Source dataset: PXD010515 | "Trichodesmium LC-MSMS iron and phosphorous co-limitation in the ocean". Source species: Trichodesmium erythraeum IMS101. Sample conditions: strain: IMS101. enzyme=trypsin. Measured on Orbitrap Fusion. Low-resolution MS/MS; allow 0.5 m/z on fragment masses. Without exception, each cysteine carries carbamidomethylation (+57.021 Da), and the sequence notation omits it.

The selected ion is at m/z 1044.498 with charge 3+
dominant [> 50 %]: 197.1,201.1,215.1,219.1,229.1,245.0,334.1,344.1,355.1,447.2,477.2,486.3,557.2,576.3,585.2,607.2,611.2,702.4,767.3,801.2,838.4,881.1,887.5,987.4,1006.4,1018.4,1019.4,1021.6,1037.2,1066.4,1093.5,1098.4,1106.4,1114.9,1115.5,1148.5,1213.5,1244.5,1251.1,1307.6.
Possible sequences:
1. FDKVNYAGSSGSPTGVNTNNFAIDEVVEIS - possible, 60%
Neutral mass: 3130.472 Da
Assigned peaks: 219.1 [y2+], 447.2 [y4+], 607.2 [b12++], 767.3 [b6+], 838.4 [b7+], 1006.4 [b20++], 1115.5 [b22++], 1213.5 [b12+]